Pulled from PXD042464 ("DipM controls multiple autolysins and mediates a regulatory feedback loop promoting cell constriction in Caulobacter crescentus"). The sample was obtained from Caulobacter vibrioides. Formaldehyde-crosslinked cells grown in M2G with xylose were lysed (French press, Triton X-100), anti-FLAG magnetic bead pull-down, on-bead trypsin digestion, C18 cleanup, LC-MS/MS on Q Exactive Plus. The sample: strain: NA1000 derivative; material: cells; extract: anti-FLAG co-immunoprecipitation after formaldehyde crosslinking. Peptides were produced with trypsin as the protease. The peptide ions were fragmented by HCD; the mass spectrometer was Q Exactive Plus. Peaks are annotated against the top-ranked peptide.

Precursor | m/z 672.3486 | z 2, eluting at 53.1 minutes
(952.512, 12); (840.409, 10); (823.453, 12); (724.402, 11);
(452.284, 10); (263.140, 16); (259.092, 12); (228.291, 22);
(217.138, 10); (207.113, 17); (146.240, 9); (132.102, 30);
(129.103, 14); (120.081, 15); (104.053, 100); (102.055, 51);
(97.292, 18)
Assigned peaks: y1+ at 132.102, y2+ at 263.140, b5+ at 452.284, b8+ at 724.402, b9+ at 823.453, b10+ at 952.512, internal EE at 259.092, imm. E at 102.055, imm. M at 104.053
Peptide: LPVAAQSGVEEMI (firm)
Modifications: none | Chemical formula: C58H98N14O20S | Calculated monoisotopic mass: 1342.6803 Da | Bonds covered: 6 of 12 | Protein: histidine kinase (ntrY, A0A0H3C8W0) | Location: 735-747 | Taxon: Caulobacter vibrioides | Precursor neutral mass: 1342.683 Da